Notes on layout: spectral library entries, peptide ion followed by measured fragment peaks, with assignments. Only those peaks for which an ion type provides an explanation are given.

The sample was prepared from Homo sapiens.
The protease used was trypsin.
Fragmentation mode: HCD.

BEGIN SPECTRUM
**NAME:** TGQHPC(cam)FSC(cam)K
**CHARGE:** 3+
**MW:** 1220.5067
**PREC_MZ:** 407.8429
        MZ  INTENSITY        ion
--------------------------------
   798.326        100         y6
   560.736         94       y9++
   110.072         93     imm. H
   129.102         64     y1-H2O
   399.667         57       y6++
   287.135         49         b3
   147.113         44         y1
   468.196         39       y7++
   323.146         39   int. GQH
   159.076         28         b2
   131.081         25         a2
   701.274         24         y5
   523.713         24   y8-NH3++
   130.086         20     y1-NH3
   541.241         18         y4
   394.175         16         y3
   307.142         16         y2
   101.071         15     imm. Q
   552.222         15   y9-NH3++
   523.220         15   y8-H2O++
   133.043         15 imm. C(cam)
   261.124         14       b5++
   120.081         14     imm. F
END SPECTRUM
Assignment confidence: confident, 99%

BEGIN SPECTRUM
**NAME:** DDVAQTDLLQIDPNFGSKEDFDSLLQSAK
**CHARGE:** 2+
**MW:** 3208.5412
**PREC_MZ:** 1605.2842
        MZ  INTENSITY        ion
--------------------------------
   858.383        100         b8
   746.444         96         y7
   971.470         81         b9
   330.131         62         b3
   546.326         60         y5
   745.299         59         b7
   305.182         57         y3
   433.242         53         y4
  1008.535         50         y9
   840.374         49     b8-H2O
   401.166         49         b4
   529.221         38         b5
   630.273         37         b6
   953.461         34     b9-H2O
  1099.530         32        b10
  1212.612         31        b11
  1997.967         29        y18
  1524.754         29        y14
  1865.914         29    y17-NH3
   727.288         26     b7-H2O
  1123.561         24        y10
   345.141         24   int. QTD
  1252.602         23        y11
   861.467         23         y8
   415.232         18     y4-H2O
   242.150         16    int. LQ
  1450.690         16    y13-NH3
   416.176         16  int. AQTD
END SPECTRUM
Assignment confidence: confident, 99%